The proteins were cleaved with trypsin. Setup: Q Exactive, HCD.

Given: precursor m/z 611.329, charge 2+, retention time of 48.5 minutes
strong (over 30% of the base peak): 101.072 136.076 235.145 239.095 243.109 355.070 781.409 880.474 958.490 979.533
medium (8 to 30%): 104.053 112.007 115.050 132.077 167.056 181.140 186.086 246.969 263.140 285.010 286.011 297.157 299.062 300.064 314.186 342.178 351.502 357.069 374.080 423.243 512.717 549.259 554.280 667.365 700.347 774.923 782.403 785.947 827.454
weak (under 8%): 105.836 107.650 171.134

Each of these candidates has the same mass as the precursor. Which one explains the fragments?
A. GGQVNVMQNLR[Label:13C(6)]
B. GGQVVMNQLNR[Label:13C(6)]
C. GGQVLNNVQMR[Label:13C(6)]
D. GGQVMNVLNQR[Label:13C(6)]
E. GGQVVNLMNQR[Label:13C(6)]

It is E, GGQVVNLMNQR[Label:13C(6)]. Tally of matched b and y ions: 7 for A, 7 for B, 7 for C, 7 for D and 10 for E.

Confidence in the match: 99%
Annotation:
| m/z | ion |
|---|---|
| 181.14 | y1 |
| 423.24 | y3 |
| 554.28 | y4 |
| 667.37 | y5 |
| 781.41 | y6 |
| 880.47 | y7 |
| 979.53 | y8 |
| 115.05 | b2 |
| 243.11 | b3 |
| 342.18 | b4 |
| 186.09 | GQ internal |
| 101.07 | imm(Q) |
| 104.05 | imm(M) |